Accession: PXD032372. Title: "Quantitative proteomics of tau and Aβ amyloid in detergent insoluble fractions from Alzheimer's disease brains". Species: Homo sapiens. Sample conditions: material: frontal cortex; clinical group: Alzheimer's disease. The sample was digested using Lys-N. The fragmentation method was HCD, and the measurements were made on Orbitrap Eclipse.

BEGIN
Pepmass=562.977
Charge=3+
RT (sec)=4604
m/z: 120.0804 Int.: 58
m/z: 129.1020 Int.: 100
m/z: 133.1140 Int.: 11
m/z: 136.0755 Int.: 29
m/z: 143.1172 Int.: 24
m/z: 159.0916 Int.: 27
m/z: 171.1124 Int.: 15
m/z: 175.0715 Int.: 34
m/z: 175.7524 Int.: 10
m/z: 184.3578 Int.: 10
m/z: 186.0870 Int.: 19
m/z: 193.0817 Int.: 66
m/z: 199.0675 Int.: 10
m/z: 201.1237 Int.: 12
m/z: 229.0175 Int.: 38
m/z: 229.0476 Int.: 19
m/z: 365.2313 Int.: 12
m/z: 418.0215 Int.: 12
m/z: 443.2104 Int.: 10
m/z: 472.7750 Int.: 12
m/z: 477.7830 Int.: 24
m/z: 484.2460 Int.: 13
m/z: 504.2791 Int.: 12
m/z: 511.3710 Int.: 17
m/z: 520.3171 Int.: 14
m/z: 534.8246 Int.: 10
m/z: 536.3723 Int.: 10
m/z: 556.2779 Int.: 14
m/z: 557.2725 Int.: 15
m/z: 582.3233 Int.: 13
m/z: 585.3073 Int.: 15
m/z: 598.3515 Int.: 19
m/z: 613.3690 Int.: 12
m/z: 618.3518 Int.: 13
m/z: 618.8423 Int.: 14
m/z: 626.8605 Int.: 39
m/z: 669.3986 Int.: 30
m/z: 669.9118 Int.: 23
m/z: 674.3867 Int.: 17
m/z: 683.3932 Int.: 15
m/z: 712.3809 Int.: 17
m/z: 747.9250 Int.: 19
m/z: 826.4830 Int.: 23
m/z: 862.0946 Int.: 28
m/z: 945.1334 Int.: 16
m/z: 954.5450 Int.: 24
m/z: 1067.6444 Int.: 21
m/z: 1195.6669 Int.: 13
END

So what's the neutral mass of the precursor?
The m/z less the proton mass (1.00728), all multiplied by 3, is 1685.909 Da.

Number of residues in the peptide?
Length: 14 residues.

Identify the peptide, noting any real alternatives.
KRLLWEQLQGLESS, very high

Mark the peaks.
193.0817 = y2, 511.3710 = b4, 826.4830 = b6, 954.5450 = b7, 477.7830 = b7^2, 1067.6444 = b8, 598.3515 = b9^2, 626.8605 = b10^2, 683.3932 = b11^2, 747.9250 = b12^2, 175.0715 = y2-18, 618.3518 = b10-17^2, 674.3867 = b11-18^2, 557.2725 = int. LWEQ, 159.0916 = imm W

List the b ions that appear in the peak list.
b4, b6, b7, b8, b9, b10, b11 and b12.

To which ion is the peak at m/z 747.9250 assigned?
m/z 747.9250 is due to b12^2, that is, the first 12 residues (KRLLWEQLQGLE), charge 2+.